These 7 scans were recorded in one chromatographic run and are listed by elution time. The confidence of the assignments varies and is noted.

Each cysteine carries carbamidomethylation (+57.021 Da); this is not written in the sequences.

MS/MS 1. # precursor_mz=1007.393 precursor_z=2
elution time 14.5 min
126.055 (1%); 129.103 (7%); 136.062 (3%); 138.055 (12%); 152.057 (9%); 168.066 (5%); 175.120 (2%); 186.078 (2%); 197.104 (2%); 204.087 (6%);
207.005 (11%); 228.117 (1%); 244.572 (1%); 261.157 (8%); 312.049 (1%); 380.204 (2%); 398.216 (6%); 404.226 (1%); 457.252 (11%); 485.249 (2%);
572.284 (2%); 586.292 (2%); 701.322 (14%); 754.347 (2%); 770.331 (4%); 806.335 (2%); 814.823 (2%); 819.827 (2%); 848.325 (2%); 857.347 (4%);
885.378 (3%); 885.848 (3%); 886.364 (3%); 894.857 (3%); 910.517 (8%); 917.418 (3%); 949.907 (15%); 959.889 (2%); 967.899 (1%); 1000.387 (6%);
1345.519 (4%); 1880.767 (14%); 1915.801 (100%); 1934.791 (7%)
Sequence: GRKDEDS(+79.97)DDESQSSHGGK
Match probability: 90%
Other possibilities: GRKDEDSDDES(+79.97)QSSHGGK 5%
Positional isomers that this scan does not fully resolve.
Mods: phosphorylation on S7
Molecular formula: C73H117N26O39P
Bonds covered: 7 of 17
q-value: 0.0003
Peak assignments, assuming the first:
126.055 (1%) <none>; 129.103 (7%) <y1-H2O>; 136.062 (3%) <none>; 138.055 (12%) <none>; 152.057 (9%) <none>; 168.066 (5%) <none>; 175.120 (2%) <none>; 186.078 (2%) <none>; 197.104 (2%) <b2-NH3>; 204.087 (6%) <none>;
207.005 (11%) <none>; 228.117 (1%) <none>; 244.572 (1%) <none>; 261.157 (8%) <y3>; 312.049 (1%) <none>; 380.204 (2%) <y4-H2O>; 398.216 (6%) <y4>; 404.226 (1%) <none>; 457.252 (11%) <b4>; 485.249 (2%) <y5>;
572.284 (2%) <y6>; 586.292 (2%) <b5>; 701.322 (14%) <b6>; 754.347 (2%) <none>; 770.331 (4%) <b7-H3PO4>; 806.335 (2%) <none>; 814.823 (2%) <none>; 819.827 (2%) <none>; 848.325 (2%) <none>; 857.347 (4%) <none>;
885.378 (3%) <b8-H3PO4>; 885.848 (3%) <none>; 886.364 (3%) <none>; 894.857 (3%) <none>; 910.517 (8%) <none>; 917.418 (3%) <none>; 949.907 (15%) <none>; 959.889 (2%) <none>; 967.899 (1%) <none>; 1000.387 (6%) <b9-H3PO4>;
1345.519 (4%) <none>; 1880.767 (14%) <none>; 1915.801 (100%) <none>; 1934.791 (7%) <none>

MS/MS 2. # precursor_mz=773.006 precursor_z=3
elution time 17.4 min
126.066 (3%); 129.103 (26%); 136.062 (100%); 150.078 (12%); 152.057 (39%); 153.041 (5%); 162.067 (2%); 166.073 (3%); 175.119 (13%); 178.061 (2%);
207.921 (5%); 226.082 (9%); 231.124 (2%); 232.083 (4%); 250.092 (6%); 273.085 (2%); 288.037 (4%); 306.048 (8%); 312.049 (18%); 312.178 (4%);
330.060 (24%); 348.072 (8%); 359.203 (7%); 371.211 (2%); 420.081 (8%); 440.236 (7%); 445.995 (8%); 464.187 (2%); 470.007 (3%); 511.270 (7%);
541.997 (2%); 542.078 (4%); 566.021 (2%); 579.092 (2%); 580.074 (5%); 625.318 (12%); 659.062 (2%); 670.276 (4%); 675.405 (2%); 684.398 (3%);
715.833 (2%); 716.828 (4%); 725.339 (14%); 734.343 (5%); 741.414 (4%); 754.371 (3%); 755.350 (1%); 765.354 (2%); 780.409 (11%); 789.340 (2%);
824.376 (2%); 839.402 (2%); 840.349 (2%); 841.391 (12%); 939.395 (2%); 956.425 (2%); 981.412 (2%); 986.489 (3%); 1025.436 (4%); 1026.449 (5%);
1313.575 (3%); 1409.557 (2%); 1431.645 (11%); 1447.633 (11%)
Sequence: LKGNKHDDGTQS(+79.97)DSENAGAHR
Match probability: 80%
Other possibilities: LKGNKHDDGT(+79.97)QSDSENAGAHR 5%
Positional isomers that this scan does not fully resolve.
Peak assignments, assuming the first:
126.066 (3%) <none>; 129.103 (26%) <none>; 136.062 (100%) <none>; 150.078 (12%) <none>; 152.057 (39%) <none>; 153.041 (5%) <none>; 162.067 (2%) <none>; 166.073 (3%) <none>; 175.119 (13%) <y1>; 178.061 (2%) <none>;
207.921 (5%) <none>; 226.082 (9%) <none>; 231.124 (2%) <none>; 232.083 (4%) <none>; 250.092 (6%) <none>; 273.085 (2%) <none>; 288.037 (4%) <none>; 306.048 (8%) <none>; 312.049 (18%) <none>; 312.178 (4%) <y2>;
330.060 (24%) <none>; 348.072 (8%) <none>; 359.203 (7%) <none>; 371.211 (2%) <none>; 420.081 (8%) <none>; 440.236 (7%) <y4>; 445.995 (8%) <none>; 464.187 (2%) <none>; 470.007 (3%) <none>; 511.270 (7%) <y5>;
541.997 (2%) <none>; 542.078 (4%) <none>; 566.021 (2%) <none>; 579.092 (2%) <none>; 580.074 (5%) <none>; 625.318 (12%) <y6>; 659.062 (2%) <none>; 670.276 (4%) <none>; 675.405 (2%) <none>; 684.398 (3%) <none>;
715.833 (2%) <none>; 716.828 (4%) <none>; 725.339 (14%) <none>; 734.343 (5%) <none>; 741.414 (4%) <none>; 754.371 (3%) <y7>; 755.350 (1%) <none>; 765.354 (2%) <none>; 780.409 (11%) <none>; 789.340 (2%) <none>;
824.376 (2%) <y8-NH3>; 839.402 (2%) <none>; 840.349 (2%) <none>; 841.391 (12%) <y8>; 939.395 (2%) <b17 2+>; 956.425 (2%) <y9>; 981.412 (2%) <none>; 986.489 (3%) <none>; 1025.436 (4%) <y10-H3PO4>; 1026.449 (5%) <none>;
1313.575 (3%) <none>; 1409.557 (2%) <y13>; 1431.645 (11%) <none>; 1447.633 (11%) <none>

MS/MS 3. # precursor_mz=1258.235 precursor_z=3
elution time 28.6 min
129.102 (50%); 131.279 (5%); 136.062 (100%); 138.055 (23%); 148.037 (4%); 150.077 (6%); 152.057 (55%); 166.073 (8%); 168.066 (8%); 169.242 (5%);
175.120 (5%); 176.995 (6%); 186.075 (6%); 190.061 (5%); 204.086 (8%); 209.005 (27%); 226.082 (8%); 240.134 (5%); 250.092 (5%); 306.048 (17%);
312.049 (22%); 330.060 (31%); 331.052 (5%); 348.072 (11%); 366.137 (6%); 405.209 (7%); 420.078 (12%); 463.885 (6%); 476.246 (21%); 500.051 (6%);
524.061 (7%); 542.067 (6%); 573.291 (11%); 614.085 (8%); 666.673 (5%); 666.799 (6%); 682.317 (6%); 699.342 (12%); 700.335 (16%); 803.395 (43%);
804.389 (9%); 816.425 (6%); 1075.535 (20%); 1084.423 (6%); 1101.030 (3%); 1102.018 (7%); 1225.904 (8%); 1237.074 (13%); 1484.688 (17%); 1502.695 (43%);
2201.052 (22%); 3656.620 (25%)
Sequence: LEKSDQS(+79.97)STEDSGKPTGGNSGKPTGGDSGKPTEAGSNK
Match probability: 20%
Other possibilities: LEKSDQSS(+79.97)TEDSGKPTGGNSGKPTGGDSGKPTEAGSNK 15%; LEKSDQSSTEDS(+79.97)GKPTGGNSGKPTGGDSGKPTEAGSNK 15%; LEKSDQSST(+79.97)EDSGKPTGGNSGKPTGGDSGKPTEAGSNK 10%; anything else 40%
Positional isomers that this scan does not fully resolve.
Peak assignments, assuming the first:
129.102 (50%) <y1-H2O>; 131.279 (5%) <none>; 136.062 (100%) <none>; 138.055 (23%) <none>; 148.037 (4%) <none>; 150.077 (6%) <none>; 152.057 (55%) <none>; 166.073 (8%) <none>; 168.066 (8%) <none>; 169.242 (5%) <none>;
175.120 (5%) <none>; 176.995 (6%) <none>; 186.075 (6%) <none>; 190.061 (5%) <none>; 204.086 (8%) <none>; 209.005 (27%) <none>; 226.082 (8%) <none>; 240.134 (5%) <none>; 250.092 (5%) <none>; 306.048 (17%) <none>;
312.049 (22%) <none>; 330.060 (31%) <none>; 331.052 (5%) <none>; 348.072 (11%) <none>; 366.137 (6%) <none>; 405.209 (7%) <y4>; 420.078 (12%) <none>; 463.885 (6%) <none>; 476.246 (21%) <y5>; 500.051 (6%) <none>;
524.061 (7%) <none>; 542.067 (6%) <none>; 573.291 (11%) <b5>; 614.085 (8%) <none>; 666.673 (5%) <none>; 666.799 (6%) <none>; 682.317 (6%) <none>; 699.342 (12%) <none>; 700.335 (16%) <none>; 803.395 (43%) <y8>;
804.389 (9%) <none>; 816.425 (6%) <none>; 1075.535 (20%) <y11>; 1084.423 (6%) <none>; 1101.030 (3%) <y24 2+>; 1102.018 (7%) <none>; 1225.904 (8%) <none>; 1237.074 (13%) <none>; 1484.688 (17%) <y16-H2O>; 1502.695 (43%) <y16>;
2201.052 (22%) <y24>; 3656.620 (25%) <none>

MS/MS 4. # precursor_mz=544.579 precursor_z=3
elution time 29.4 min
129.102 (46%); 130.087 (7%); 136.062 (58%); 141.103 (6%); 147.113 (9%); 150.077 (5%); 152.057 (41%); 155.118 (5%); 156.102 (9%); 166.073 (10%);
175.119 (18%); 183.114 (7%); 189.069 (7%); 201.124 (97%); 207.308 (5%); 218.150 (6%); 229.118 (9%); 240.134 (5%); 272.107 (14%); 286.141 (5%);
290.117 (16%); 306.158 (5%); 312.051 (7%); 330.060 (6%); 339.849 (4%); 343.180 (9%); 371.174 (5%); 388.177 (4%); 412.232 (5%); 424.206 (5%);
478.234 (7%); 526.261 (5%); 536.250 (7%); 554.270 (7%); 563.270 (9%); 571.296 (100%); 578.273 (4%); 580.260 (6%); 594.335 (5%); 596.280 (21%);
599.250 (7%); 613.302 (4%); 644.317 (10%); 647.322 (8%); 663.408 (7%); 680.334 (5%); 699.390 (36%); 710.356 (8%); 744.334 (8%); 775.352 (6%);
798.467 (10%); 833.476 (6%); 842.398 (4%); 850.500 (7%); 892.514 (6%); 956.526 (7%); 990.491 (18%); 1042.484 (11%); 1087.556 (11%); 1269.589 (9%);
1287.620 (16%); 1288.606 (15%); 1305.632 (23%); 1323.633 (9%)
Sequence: DIPGRESS(+79.97)PSNGHAK
Match probability: 55%
Other possibilities: DIPGRES(+79.97)SPSNGHAK 30%
Positional isomers that this scan does not fully resolve.
Peak assignments, assuming the first:
129.102 (46%) <y1-H2O>; 130.087 (7%) <y1-NH3>; 136.062 (58%) <none>; 141.103 (6%) <none>; 147.113 (9%) <y1>; 150.077 (5%) <none>; 152.057 (41%) <none>; 155.118 (5%) <none>; 156.102 (9%) <none>; 166.073 (10%) <none>;
175.119 (18%) <none>; 183.114 (7%) <none>; 189.069 (7%) <none>; 201.124 (97%) <a2>; 207.308 (5%) <none>; 218.150 (6%) <y2>; 229.118 (9%) <b2>; 240.134 (5%) <none>; 272.107 (14%) <none>; 286.141 (5%) <none>;
290.117 (16%) <none>; 306.158 (5%) <none>; 312.051 (7%) <none>; 330.060 (6%) <none>; 339.849 (4%) <none>; 343.180 (9%) <none>; 371.174 (5%) <none>; 388.177 (4%) <none>; 412.232 (5%) <y4>; 424.206 (5%) <none>;
478.234 (7%) <none>; 526.261 (5%) <none>; 536.250 (7%) <none>; 554.270 (7%) <none>; 563.270 (9%) <none>; 571.296 (100%) <none>; 578.273 (4%) <none>; 580.260 (6%) <none>; 594.335 (5%) <none>; 596.280 (21%) <y6-NH3>;
599.250 (7%) <none>; 613.302 (4%) <y6>; 644.317 (10%) <none>; 647.322 (8%) <none>; 663.408 (7%) <none>; 680.334 (5%) <none>; 699.390 (36%) <none>; 710.356 (8%) <y7>; 744.334 (8%) <none>; 775.352 (6%) <none>;
798.467 (10%) <none>; 833.476 (6%) <none>; 842.398 (4%) <none>; 850.500 (7%) <none>; 892.514 (6%) <none>; 956.526 (7%) <none>; 990.491 (18%) <none>; 1042.484 (11%) <none>; 1087.556 (11%) <none>; 1269.589 (9%) <none>;
1287.620 (16%) <none>; 1288.606 (15%) <none>; 1305.632 (23%) <y13-H3PO4>; 1323.633 (9%) <none>

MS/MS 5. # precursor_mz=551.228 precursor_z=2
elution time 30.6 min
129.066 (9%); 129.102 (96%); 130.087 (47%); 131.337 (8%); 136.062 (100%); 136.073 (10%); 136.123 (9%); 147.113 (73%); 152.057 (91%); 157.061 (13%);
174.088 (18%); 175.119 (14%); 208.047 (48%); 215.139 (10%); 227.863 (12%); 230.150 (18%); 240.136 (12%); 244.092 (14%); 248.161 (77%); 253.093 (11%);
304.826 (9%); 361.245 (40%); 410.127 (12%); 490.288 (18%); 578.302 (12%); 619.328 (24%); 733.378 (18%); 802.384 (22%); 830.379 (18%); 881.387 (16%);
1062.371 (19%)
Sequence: NS(+79.97)SNEELTK
Match probability: 50%
Other possibilities: NSS(+79.97)NEELTK 45%
Positional isomers that this scan does not fully resolve.
Peak assignments, assuming the first:
129.066 (9%) <none>; 129.102 (96%) <y1-H2O>; 130.087 (47%) <y1-NH3>; 131.337 (8%) <none>; 136.062 (100%) <none>; 136.073 (10%) <none>; 136.123 (9%) <none>; 147.113 (73%) <y1>; 152.057 (91%) <none>; 157.061 (13%) <none>;
174.088 (18%) <none>; 175.119 (14%) <none>; 208.047 (48%) <none>; 215.139 (10%) <none>; 227.863 (12%) <none>; 230.150 (18%) <y2-H2O>; 240.136 (12%) <none>; 244.092 (14%) <none>; 248.161 (77%) <y2>; 253.093 (11%) <none>;
304.826 (9%) <none>; 361.245 (40%) <y3>; 410.127 (12%) <none>; 490.288 (18%) <y4>; 578.302 (12%) <none>; 619.328 (24%) <y5>; 733.378 (18%) <y6>; 802.384 (22%) <none>; 830.379 (18%) <none>; 881.387 (16%) <none>;
1062.371 (19%) <none>

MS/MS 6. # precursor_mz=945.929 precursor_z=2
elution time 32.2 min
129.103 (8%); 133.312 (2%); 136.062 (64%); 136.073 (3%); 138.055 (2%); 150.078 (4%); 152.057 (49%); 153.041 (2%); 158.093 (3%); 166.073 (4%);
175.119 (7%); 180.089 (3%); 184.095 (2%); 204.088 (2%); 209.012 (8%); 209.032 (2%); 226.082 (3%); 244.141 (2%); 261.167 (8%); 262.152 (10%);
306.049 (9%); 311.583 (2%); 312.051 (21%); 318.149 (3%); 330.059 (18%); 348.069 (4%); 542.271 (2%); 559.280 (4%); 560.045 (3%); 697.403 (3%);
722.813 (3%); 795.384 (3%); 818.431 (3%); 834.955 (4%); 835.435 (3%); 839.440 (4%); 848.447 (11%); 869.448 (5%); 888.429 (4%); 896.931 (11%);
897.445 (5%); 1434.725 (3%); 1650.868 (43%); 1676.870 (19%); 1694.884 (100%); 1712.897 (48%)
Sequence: SRS(+79.97)TSKS(+79.97)KPNVPAESR
Match probability: 20%
Other possibilities: S(+79.97)RSTSKS(+79.97)KPNVPAESR 15%; SRST(+79.97)SKS(+79.97)KPNVPAESR 10%; SRSTS(+79.97)KS(+79.97)KPNVPAESR 10%; anything else 45%
Positional isomers that this scan does not fully resolve.
Peak assignments, assuming the first:
129.103 (8%) <none>; 133.312 (2%) <none>; 136.062 (64%) <none>; 136.073 (3%) <none>; 138.055 (2%) <none>; 150.078 (4%) <none>; 152.057 (49%) <none>; 153.041 (2%) <none>; 158.093 (3%) <y1-NH3>; 166.073 (4%) <none>;
175.119 (7%) <y1>; 180.089 (3%) <none>; 184.095 (2%) <none>; 204.088 (2%) <none>; 209.012 (8%) <none>; 209.032 (2%) <none>; 226.082 (3%) <none>; 244.141 (2%) <b2>; 261.167 (8%) <none>; 262.152 (10%) <y2>;
306.049 (9%) <none>; 311.583 (2%) <none>; 312.051 (21%) <none>; 318.149 (3%) <none>; 330.059 (18%) <none>; 348.069 (4%) <none>; 542.271 (2%) <none>; 559.280 (4%) <y5>; 560.045 (3%) <none>; 697.403 (3%) <none>;
722.813 (3%) <none>; 795.384 (3%) <none>; 818.431 (3%) <none>; 834.955 (4%) <none>; 835.435 (3%) <none>; 839.440 (4%) <none>; 848.447 (11%) <none>; 869.448 (5%) <y8>; 888.429 (4%) <none>; 896.931 (11%) <prec-H3PO4 2+>;
897.445 (5%) <none>; 1434.725 (3%) <none>; 1650.868 (43%) <none>; 1676.870 (19%) <none>; 1694.884 (100%) <none>; 1712.897 (48%) <none>

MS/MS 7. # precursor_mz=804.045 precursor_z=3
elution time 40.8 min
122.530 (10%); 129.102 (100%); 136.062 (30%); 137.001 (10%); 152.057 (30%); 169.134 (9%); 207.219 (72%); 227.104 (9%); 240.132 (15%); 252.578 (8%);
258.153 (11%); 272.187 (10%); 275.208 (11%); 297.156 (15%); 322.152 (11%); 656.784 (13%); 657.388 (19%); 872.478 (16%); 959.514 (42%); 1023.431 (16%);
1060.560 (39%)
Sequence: SEKPAQSASS(+79.97)PEATSGSAGPVEKK
Match probability: 35%
Other possibilities: SEKPAQSAS(+79.97)SPEATSGSAGPVEKK 10%; SEKPAQS(+79.97)ASSPEATSGSAGPVEKK 10%; anything else 45%
Positional isomers that this scan does not fully resolve.
Peak assignments, assuming the first:
122.530 (10%) <none>; 129.102 (100%) <y1-H2O>; 136.062 (30%) <none>; 137.001 (10%) <none>; 152.057 (30%) <none>; 169.134 (9%) <none>; 207.219 (72%) <none>; 227.104 (9%) <none>; 240.132 (15%) <none>; 252.578 (8%) <none>;
258.153 (11%) <none>; 272.187 (10%) <none>; 275.208 (11%) <y2>; 297.156 (15%) <internal PAQ>; 322.152 (11%) <none>; 656.784 (13%) <none>; 657.388 (19%) <y6>; 872.478 (16%) <y9>; 959.514 (42%) <y10>; 1023.431 (16%) <none>;
1060.560 (39%) <y11>

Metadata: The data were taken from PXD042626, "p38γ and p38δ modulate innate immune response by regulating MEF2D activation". Species sampled: Mus musculus. The study asks which substrates the alternative p38 kinases p38γ and p38δ phosphorylate in LPS-stimulated macrophages, using mice expressing kinase-inactive p38γ and lacking p38δ (KIKO), double knockout mice and wild type. Peritoneal macrophages, unstimulated or LPS-stimulated, were compared by phosphoproteomics in triplicate. Cleaved with trypsin. For these measurements the instrument was Q Exactive HF.